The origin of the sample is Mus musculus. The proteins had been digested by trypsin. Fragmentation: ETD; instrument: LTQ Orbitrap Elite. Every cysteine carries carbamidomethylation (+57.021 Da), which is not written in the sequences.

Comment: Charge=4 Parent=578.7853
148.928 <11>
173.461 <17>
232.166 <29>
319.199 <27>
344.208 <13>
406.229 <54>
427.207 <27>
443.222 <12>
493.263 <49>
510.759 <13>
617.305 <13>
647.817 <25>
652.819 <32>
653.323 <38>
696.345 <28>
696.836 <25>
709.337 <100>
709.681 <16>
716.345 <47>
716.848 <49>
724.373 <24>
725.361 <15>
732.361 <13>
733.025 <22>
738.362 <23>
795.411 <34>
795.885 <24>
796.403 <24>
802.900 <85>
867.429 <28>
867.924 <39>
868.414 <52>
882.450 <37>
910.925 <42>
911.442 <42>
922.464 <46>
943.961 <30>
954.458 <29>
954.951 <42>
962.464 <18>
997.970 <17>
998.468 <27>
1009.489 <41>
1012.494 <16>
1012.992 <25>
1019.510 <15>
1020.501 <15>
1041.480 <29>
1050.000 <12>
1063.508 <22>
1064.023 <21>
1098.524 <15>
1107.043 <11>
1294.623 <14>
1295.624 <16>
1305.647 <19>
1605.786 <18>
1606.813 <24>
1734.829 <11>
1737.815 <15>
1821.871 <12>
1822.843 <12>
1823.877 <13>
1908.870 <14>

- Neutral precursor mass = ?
  A neutral mass of 2311.112 Da follows from (m/z − 1.00728) × 4.

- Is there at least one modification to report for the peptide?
  Nope.

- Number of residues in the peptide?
  Residue count: 23.

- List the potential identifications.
  * TISSSSERGSSPTHSATPVHTSV - confident

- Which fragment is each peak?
  y4 (443.222) | z4 (427.207) | z7 (724.373) | z8 (795.411) | z9 (882.450) | z10 (1019.510) | z13^2+ (652.819) | z14^2+ (696.345) | z16^2+ (802.900) | z17^2+ (867.429) | z18^2+ (910.925) | z19^2+ (954.458) | z20^2+ (997.970) | z21^2+ (1041.480) | z22^3+ (732.361) | c2 (232.166) | c3 (319.199) | c4 (406.229) | c5 (493.263) | c7 (709.337) | c9 (922.464) | c10 (1009.489) | c13 (1294.623) | c13^2+ (647.817) | c14^2+ (716.345) | c19^2+ (943.961) | c20^2+ (1012.494) | z13+H (1305.647) | z18+H (1821.871) | z13^2+ isotope (653.323) | c14^2+ isotope (716.848) | z17^2+ isotope (867.924) | z20^2+ isotope (998.468) | c20^2+ isotope (1012.992) | c13 isotope (1295.624)

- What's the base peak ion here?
  m/z 709.337: c7, the first 7 residues (TISSSSE), charge 1+.

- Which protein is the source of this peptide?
  Phosphatidylinositol-3-phosphate phosphatase MTMR1 (Mtmr1, Q9Z2C4), residues 647 to 669.

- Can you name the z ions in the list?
  z4, z7, z8, z9, z10, z13, z14, z16, z17, z18, z19, z20, z21 and z22.